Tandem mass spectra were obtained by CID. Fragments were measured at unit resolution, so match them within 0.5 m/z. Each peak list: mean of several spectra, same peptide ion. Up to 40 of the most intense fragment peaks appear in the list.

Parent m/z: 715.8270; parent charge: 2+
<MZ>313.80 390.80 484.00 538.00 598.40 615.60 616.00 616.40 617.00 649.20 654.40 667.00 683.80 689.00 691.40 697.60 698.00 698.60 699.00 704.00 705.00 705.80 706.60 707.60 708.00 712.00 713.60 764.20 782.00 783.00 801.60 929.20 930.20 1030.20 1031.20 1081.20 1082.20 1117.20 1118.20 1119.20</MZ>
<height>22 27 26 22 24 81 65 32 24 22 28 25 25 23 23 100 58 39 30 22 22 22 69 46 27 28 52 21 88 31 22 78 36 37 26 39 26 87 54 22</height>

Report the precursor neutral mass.
Computed: 1429.639 Da. Method: (m/z − 1.00728) × 2.

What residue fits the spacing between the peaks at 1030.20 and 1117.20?
Observed 87.00, residue mass 87.03, matched to serine (S).

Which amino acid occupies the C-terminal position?
R = arginine.

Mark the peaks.
538.00 (y4), 667.00 (y5), 782.00 (y6), 929.20 (y7), 1030.20 (y8), 1117.20 (y9), 615.60 (y10^2+), 649.20 (b6), 764.20 (b7), 484.00 (b5-H2O), 706.60 (parent-H2O^2+), 783.00 (y6 isotope), 930.20 (y7 isotope), 1031.20 (y8 isotope), 1118.20 (y9 isotope)

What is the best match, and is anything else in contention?
SLISTFDEM[+15.9949]SER 0.99

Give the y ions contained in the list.
y4, y5, y6, y7, y8, y9 and y10.

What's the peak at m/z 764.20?
mz=764.20; ion=b7; description=the first 7 residues (SLISTFD), charge 1+